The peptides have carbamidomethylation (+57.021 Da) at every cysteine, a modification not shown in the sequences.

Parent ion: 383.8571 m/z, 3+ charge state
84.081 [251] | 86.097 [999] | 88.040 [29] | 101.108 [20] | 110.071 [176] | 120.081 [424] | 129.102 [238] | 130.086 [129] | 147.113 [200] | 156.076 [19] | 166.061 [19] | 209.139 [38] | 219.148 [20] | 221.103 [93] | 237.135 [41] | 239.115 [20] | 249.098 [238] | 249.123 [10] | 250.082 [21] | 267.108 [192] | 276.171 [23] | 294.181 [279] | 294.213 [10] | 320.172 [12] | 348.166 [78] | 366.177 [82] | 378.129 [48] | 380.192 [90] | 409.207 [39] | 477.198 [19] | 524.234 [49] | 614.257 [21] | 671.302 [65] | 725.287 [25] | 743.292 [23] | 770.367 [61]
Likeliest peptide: IEHVFDDFK, probability 99%
Molecular formula: C54H76N12O16
Calculated mass: 1148.5502 Da
Error: -0.7 ppm
Intensity explained: 93%
Bond coverage: 6 of 8
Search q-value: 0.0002
Protein match: Putative peroxiredoxin bcp (bcp, P0AE54)
Species: Escherichia coli
Precursor neutral mass: 1148.549 Da
Annotated peaks: 84.081 (immonium K-NH3), 86.097 (immonium L/I), 88.040 (immonium D), 101.108 (immonium K), 110.071 (immonium H), 120.081 (immonium F), 129.102 (y1-H2O), 130.086 (y1-NH3), 147.113 (y1), 209.139 (internal HV-CO), 237.135 (internal HV), 239.115 (internal EH-CO), 249.098 (internal EH-H2O), 267.108 (internal EH), 276.171 (y2-H2O), 294.181 (y2), 348.166 (internal EHV-H2O), 366.177 (internal EHV), 378.129 (internal FDD), 380.192 (b3), 409.207 (y3), 477.198 (internal VFDD), 524.234 (y4), 671.302 (y5), 770.367 (y6)

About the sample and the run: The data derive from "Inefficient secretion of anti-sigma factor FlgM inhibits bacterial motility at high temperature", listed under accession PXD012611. Biological source: Escherichia coli. Experimental condition: run type: fraction series; material: cells; pool: peptides of all growth temperatures (37°C and 42°C); extract: high pH reversed-phase peptide fraction. Digest: trypsin. These spectra were measured on Q Exactive.